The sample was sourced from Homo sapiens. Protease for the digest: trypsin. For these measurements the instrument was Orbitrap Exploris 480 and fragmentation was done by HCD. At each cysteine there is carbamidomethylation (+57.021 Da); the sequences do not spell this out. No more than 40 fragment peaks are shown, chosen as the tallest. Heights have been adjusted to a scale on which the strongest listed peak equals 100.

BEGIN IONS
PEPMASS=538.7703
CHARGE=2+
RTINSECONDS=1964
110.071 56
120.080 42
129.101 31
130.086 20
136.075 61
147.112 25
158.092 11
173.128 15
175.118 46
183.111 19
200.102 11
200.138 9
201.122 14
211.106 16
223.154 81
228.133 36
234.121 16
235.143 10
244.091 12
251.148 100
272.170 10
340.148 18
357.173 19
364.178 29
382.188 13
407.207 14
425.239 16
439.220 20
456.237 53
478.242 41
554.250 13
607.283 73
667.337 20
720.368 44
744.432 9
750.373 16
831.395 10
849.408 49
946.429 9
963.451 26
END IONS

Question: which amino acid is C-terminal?
Arginine (R)

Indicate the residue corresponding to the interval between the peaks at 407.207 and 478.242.
The step is 71.035; alanine (A) has residue mass 71.037 and matches it.

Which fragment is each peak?
| m/z | ion |
|---|---|
| 158.092 | y1-NH3 |
| 175.118 | y1 |
| 200.138 | a2 |
| 211.106 | b2-NH3 |
| 228.133 | b2 |
| 340.148 | b3-NH3 |
| 357.173 | b3 |
| 407.207 | y3 |
| 478.242 | y4 |
| 607.283 | y5 |
| 720.368 | y6 |
| 831.395 | y7-H2O |
| 849.408 | y7 |
| 946.429 | y8-NH3 |
| 963.451 | y8 |

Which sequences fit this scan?
LNELEAMTR (99%)

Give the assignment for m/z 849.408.
It is y7 at m/z 849.408: the last 7 residues (ELEAMTR), charge 1+.

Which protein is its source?
Lysine-specific demethylase 5A (KDM5A, P29375), residues 77 to 85.

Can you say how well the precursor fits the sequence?
Theory gives m/z 538.7739; the error is then -6.6 ppm.